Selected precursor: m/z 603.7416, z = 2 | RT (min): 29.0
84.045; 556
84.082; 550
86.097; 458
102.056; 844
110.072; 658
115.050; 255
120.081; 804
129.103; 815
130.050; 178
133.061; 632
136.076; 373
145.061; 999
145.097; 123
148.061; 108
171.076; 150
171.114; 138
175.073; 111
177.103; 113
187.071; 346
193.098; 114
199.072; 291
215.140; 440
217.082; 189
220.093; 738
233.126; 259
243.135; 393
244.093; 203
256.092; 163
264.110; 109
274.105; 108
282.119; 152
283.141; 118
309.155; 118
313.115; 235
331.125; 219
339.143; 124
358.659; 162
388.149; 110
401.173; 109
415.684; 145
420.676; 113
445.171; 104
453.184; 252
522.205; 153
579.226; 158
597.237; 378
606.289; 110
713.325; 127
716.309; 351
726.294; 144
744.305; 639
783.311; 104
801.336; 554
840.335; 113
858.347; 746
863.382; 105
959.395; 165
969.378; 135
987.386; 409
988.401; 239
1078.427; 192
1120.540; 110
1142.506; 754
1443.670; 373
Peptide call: GSHGGGSGFGGESGG
Confidence: confident
Modifications: none
Chemical formula: C47H67N17O21
Theoretical neutral mass: 1205.4697 Da
Error: -0.9 ppm
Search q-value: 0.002
Protein's organism: Homo sapiens
Precursor neutral mass: 1205.469 Da
Order taken from the database: G1-S2, S7-G8
Fragment ions: 84.045: imm. E-H2O | 102.056: imm. E | 110.072: imm. H | 115.050: y2-H2O | 120.081: imm. F | 133.061: y2 | 145.061: b2 | 187.071: int GE | 199.072: int ES-H2O | 217.082: int ES | 220.093: y3 | 244.093: int GGE | 256.092: int GES-H2O | 264.110: b3-H2O | 274.105: int GES | 282.119: b3 | 331.125: y4-H2O | 339.143: b4 | 388.149: y5-H2O | 401.173: b10++ | 420.676: b11-H2O++ | 445.171: y6-H2O | 453.184: b6 | 522.205: b7-H2O | 579.226: b8-H2O | 597.237: b8 | 716.309: a9 | 726.294: b9-H2O | 744.305: b9 | 783.311: b10-H2O | 801.336: b10 | 840.335: b11-H2O | 858.347: b11 | 959.395: a12 | 969.378: b12-H2O | 987.386: b12

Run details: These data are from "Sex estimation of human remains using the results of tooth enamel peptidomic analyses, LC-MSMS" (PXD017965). The origin of the sample is Homo sapiens. Recorded for this sample: material: tooth enamel (archaeological remains). Proteolytic digestion was not part of the sample preparation. The mass spectrometer used for acquisition was Q Exactive.